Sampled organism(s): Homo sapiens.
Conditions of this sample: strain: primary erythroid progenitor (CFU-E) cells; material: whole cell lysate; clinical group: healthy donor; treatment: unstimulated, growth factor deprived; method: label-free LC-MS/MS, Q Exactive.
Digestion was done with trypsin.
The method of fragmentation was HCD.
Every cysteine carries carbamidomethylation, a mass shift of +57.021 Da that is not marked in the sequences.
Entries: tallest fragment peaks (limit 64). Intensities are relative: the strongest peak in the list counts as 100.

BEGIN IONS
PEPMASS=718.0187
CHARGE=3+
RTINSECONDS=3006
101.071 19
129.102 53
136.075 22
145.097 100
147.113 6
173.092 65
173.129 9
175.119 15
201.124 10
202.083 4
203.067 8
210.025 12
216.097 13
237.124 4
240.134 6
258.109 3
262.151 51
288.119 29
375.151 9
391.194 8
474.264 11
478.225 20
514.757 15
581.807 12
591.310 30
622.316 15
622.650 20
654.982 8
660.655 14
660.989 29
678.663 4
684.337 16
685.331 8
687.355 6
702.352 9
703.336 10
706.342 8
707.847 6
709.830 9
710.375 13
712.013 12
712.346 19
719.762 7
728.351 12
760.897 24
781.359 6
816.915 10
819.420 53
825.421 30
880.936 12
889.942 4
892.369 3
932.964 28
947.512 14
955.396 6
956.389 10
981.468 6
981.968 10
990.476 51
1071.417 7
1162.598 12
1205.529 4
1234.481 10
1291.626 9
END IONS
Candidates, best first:
1. TADSQETKESQKVELSESR, 99%
Elemental formula: C86H146N26O38
Precursor mass error: +2.4 ppm
Explained intensity: 76%
Cleavages seen: 15 of 18
Protein match: DNA replication licensing factor MCM3 (MCM3, P25205)
Residues: 725-743
Organism: Homo sapiens
Observed mass: 2151.034 Da
Peak identities: y1 175.119; y2 262.151; y3 391.194; y4 478.225; y5 591.310; y7 819.420; y8 947.512; y8^2+ 474.264; y10 1162.598; y10^2+ 581.807; y12^2+ 710.375; y13^2+ 760.897; y14^2+ 825.421; y16^2+ 932.964; y16^3+ 622.316; y17^2+ 990.476; y17^3+ 660.655; y18^3+ 684.337; b2 173.092; b3 288.119; b4 375.151; b11 1205.529; y14-NH3^2+ 816.915; y15-NH3^2+ 880.936; y17-H2O^2+ 981.468; y17-NH3^2+ 981.968; b13-H2O^2+ 707.847; a2 145.097; prec-H2O^3+ 712.013; prec-NH3^3+ 712.346; LS-CO internal 173.129; LS internal 201.124; DS internal 203.067; SQ internal 216.097; QE internal 258.109; imm Q 101.071; y16^3+ iso1 622.650; y17^3+ iso1 660.989